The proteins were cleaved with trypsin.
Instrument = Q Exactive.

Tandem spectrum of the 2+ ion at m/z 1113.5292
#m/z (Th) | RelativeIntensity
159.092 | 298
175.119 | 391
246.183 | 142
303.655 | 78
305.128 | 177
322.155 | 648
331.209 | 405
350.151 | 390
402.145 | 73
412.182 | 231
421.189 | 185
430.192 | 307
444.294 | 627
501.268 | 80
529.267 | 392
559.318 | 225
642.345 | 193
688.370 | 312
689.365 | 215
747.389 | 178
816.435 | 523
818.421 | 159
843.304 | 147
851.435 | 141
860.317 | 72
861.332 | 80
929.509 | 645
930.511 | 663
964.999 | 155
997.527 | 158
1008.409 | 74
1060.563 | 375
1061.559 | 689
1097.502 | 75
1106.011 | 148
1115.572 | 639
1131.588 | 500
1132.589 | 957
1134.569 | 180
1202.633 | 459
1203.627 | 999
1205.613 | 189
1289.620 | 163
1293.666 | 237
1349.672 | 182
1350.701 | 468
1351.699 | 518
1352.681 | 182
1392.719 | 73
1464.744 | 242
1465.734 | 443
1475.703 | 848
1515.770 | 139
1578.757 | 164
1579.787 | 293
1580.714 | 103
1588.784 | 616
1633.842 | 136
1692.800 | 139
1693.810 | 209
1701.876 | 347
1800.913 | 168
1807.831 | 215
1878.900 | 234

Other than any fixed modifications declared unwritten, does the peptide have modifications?
No modifications to list.

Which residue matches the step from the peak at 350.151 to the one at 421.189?
The separation is 71.038, consistent with alanine (A) at residue mass 71.037.

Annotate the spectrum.
930.511 is y8 M+1, 322.155 is a2, 929.509 is y8, 444.294 is y4, 816.435 is y7, 1131.588 is y10, 1202.633 is y11, 331.209 is y3, 175.119 is y1, 350.151 is b2, 1060.563 is y9, 688.370 is y6, 159.092 is W immonium, 559.318 is y5, 421.189 is b3, 1349.672 is y12, 860.317 is b7-NH3

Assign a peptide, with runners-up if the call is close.
WYANNNNFAAMLQEDIGVR
Confidence: 99%

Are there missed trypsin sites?
No, none.

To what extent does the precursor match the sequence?
The error is +5.1 ppm, given a calculated m/z of 1113.5235.

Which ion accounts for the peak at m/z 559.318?
m/z 559.318 is identified as y5, representing the last 5 residues (DIGVR), charge 1+.